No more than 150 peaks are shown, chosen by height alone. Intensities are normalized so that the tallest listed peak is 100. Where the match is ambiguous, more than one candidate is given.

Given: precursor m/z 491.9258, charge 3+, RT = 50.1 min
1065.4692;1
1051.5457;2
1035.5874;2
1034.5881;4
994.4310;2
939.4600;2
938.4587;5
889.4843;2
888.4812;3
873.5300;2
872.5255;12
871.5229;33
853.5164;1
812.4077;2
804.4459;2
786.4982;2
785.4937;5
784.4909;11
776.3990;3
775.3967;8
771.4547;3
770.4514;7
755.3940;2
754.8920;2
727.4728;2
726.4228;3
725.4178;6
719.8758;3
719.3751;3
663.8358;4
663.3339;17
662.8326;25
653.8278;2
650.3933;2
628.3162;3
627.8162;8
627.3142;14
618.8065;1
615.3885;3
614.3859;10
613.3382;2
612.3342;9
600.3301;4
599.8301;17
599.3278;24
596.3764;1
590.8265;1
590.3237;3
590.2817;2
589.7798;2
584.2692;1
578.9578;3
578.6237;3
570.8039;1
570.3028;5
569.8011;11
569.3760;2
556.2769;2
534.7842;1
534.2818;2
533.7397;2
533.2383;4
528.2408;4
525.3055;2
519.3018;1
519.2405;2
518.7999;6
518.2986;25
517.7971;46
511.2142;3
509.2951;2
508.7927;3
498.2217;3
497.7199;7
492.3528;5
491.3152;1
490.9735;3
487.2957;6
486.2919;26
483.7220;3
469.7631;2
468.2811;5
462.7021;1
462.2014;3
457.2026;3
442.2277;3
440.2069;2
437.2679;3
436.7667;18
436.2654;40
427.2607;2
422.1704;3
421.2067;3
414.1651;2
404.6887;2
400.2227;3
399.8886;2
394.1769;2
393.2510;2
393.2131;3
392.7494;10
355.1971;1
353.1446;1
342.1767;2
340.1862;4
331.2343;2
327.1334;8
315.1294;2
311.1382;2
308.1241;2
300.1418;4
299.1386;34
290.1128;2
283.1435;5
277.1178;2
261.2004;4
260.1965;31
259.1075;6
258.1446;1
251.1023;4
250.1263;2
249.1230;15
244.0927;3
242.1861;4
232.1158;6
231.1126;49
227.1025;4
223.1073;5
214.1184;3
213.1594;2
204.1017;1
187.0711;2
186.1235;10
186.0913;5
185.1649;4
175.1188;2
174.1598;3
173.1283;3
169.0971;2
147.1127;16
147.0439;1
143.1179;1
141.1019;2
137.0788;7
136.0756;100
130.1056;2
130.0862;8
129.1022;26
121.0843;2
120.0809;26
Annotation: y1 +K (147.1127); y2 +I (260.1965); y4 +PE (486.2919); y5 +K (614.3859); y6 +L (727.4728); y7 +G (784.4909); y7++ (392.7494); y8 +S (871.5229); y8++ (436.2654); y9 +Y (1034.5881); y9++ (517.7971); y10++ +Y (599.3278); y10+++ (399.8886); b2 +EF (277.1178); y1-H2O (129.1022); y1-NH3 (130.0862); y2-H2O (242.1861); y4-H2O (468.2811); y5-H2O (596.3764); y8-H2O (853.5164); y8-H2O++ (427.2607); y9-H2O++ (508.7927); y10-H2O++ (590.3237); b2-H2O (259.1075); b3-H2O (422.1704); a2 (249.1230); int(YS-CO) (223.1073); int(PE) (227.1025); int(YS) (251.1023); int(SGL) (258.1446); int(FY-CO) (283.1435); int(YSG-H2O) (290.1128); int(YY-CO) (299.1386); int(YSG) (308.1241); int(FY) (311.1382); int(YY) (327.1334); int(PEI) (340.1862); int(KPE) (355.1971); int(YYS) (414.1651); int(YSGL) (421.2067); imm F (120.0809); imm Y (136.0756); imm F isotope (121.0843); y1-H2O isotope (130.1056); imm Y isotope (137.0788); a2 isotope (250.1263); y2 isotope (261.2004); int(YY-CO) isotope (300.1418); y7++ isotope (393.2510); y10+++ isotope (400.2227); y8++ isotope (436.7667); y8++ 2nd isotope (437.2679); y4 isotope (487.2957); y9-H2O++ isotope (509.2951); y9++ isotope (518.2986); y9++ 2nd isotope (518.7999); y9++ 3rd isotope (519.3018); y10-H2O++ isotope (590.8265); y10++ isotope (599.8301); y10++ 2nd isotope (600.3301); y5 isotope (615.3885); y7 isotope (785.4937); y7 2nd isotope (786.4982); y8 isotope (872.5255); y8 2nd isotope (873.5300); y9 isotope (1035.5874)
Rank 1: EFYYSGLKPEIK
Confidence: 0.99
Modified residues: none
Molecular formula: C71H104N14O20
Calculated monoisotopic mass: 1472.7551 Da
Precursor error: +0.3 ppm
Intensity explained: 66%
Bonds covered: 9 of 11
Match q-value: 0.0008
Taxon: Candida albicans
Precursor neutral mass: 1472.756 Da
Order not fixed by the main ion series: E1-F2, P9-E10

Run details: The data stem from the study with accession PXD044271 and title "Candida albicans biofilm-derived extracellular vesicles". The sample is from Candida albicans. Sample conditions: strain: SC5314; material: biofilm-derived extracellular vesicles; medium: RPMI 1640 with HEPES; time: 48 h biofilm growth. Digestion: trypsin. Instrument | Q Exactive HF.